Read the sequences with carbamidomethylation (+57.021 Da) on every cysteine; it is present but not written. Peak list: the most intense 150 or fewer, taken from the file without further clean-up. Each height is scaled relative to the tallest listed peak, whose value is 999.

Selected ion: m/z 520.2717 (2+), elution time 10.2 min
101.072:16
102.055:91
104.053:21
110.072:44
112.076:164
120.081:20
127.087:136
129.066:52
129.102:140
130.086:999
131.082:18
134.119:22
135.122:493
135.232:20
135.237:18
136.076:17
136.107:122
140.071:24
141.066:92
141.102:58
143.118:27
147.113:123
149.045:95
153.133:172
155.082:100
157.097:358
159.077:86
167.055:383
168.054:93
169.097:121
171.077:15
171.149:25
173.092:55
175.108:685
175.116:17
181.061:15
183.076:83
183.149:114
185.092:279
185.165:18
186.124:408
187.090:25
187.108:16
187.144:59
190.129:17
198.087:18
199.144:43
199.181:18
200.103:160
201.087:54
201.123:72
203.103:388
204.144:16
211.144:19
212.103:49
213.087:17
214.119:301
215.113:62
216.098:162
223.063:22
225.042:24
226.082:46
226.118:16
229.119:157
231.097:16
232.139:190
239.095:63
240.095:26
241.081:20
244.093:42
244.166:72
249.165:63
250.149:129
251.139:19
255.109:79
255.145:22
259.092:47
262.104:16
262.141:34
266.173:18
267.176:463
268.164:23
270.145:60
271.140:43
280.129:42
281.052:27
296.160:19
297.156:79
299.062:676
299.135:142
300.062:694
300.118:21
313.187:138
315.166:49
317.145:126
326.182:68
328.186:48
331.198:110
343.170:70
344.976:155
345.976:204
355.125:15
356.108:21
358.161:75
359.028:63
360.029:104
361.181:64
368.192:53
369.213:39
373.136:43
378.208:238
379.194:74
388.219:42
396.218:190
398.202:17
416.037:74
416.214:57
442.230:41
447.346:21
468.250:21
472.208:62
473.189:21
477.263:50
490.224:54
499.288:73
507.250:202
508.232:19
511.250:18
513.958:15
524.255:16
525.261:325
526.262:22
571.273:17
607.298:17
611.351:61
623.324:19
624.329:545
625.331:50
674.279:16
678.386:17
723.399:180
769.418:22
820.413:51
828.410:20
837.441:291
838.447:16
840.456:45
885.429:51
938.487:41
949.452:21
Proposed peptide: TTNVVEENK[Label:13C(6)]
Confidence in the match: 99%
Next best: nothing close
Formula: C36[13C]6H72N12O18; Calculated mass: 1038.5289 Da; Intensity explained: 40%; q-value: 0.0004; Protein: High mobility group nucleosome-binding domain-containing protein 5 (Hmgn5, Q9JL35); Organism: Mus musculus; Neutral mass: 1038.529 Da
Peak identities: y1 (153.133), y2 (267.176), y3 (396.218), y4 (525.261), y5 (624.329), y6 (723.399), y7 (837.441), y8 (938.487), b2 (203.103), b3 (317.145), b4 (416.214), y1-H2O (135.122), y1-NH3 (136.107), y2-H2O (249.165), y2-NH3 (250.149), y3-H2O (378.208), y3-NH3 (379.194), y4-H2O (507.250), y4-NH3 (508.232), y5-NH3 (607.298), y7-NH3 (820.413), b2-H2O (185.092), b3-H2O (299.135), b3-NH3 (300.118), b4-H2O (398.202), a2 (175.108), a4 (388.219), TNV-H2O internal (297.156), NVV internal (313.187), TNV internal (315.166), VVE internal (328.186), EEN-H2O internal (355.125), VEE internal (358.161), EEN internal (373.136), NVVE internal (442.230), VEEN internal (472.208), E immonium (102.055), y4 M+1 (526.262), y5 M+1 (625.331), y7 M+1 (838.447)

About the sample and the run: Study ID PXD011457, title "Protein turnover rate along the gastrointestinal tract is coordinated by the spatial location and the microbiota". The sample derives from Mus musculus. Sample conditions: treatment: germ-free. Enzyme: trypsin. The fragments were produced by HCD.